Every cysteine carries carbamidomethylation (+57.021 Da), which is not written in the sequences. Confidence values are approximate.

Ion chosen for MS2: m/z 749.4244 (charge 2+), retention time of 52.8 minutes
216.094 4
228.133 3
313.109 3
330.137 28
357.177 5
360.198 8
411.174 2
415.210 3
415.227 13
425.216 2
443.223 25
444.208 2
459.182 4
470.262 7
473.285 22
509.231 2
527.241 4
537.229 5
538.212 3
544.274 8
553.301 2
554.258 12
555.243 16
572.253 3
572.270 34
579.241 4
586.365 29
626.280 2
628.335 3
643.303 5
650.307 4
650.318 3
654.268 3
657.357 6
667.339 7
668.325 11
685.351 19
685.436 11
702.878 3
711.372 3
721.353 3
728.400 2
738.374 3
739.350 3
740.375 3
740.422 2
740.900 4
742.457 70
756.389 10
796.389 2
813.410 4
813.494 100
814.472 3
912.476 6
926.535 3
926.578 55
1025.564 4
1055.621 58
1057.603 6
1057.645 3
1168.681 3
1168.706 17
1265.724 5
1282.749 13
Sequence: SQNLEIAGVILNAR
Probability: 99%
Alternative assignments: none in contention
Modifications: none; Monoisotopic mass: 1496.8311 Da; Precursor error: +2.1 ppm; Matched intensity: 86%; Cleavages seen: 10 of 13; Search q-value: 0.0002; Residues whose order the peaks leave open: S1-Q2, N12-R14
Fragment assignments:
| m/z | ion |
|---|---|
| 228.133 | int(NL) |
| 330.137 | b3 |
| 357.177 | int(NLE) |
| 360.198 | y3 |
| 415.227 | a4 |
| 425.216 | b4-H2O |
| 443.223 | b4 |
| 470.262 | int(NLEI) |
| 473.285 | y4 |
| 544.274 | a5 |
| 554.258 | b5-H2O |
| 555.243 | b5-NH3 |
| 572.270 | b5 |
| 586.365 | y5 |
| 657.357 | a6 |
| 667.339 | b6-H2O |
| 668.325 | b6-NH3 |
| 685.351 | b6 |
| 685.436 | y6 |
| 738.374 | b7-H2O |
| 740.422 | p-H2O++ |
| 742.457 | y7 |
| 756.389 | b7 |
| 796.389 | b8-NH3 |
| 813.410 | b8 |
| 813.494 | y8 |
| 912.476 | b9 |
| 926.578 | y9 |
| 1025.564 | b10 |
| 1055.621 | y10 |
| 1168.706 | y11 |
| 1265.724 | y12-NH3 |
| 1282.749 | y12 |

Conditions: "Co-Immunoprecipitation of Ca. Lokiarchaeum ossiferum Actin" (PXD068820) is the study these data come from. Species of origin: Candidatus Lokiarchaeum ossiferum. Conditions of this sample: material: formaldehyde-crosslinked cell lysate; treatment: IgG beads (control); extract: immunoprecipitation, on-bead digest. Digest: trypsin. Spectra were acquired on timsTOF HT.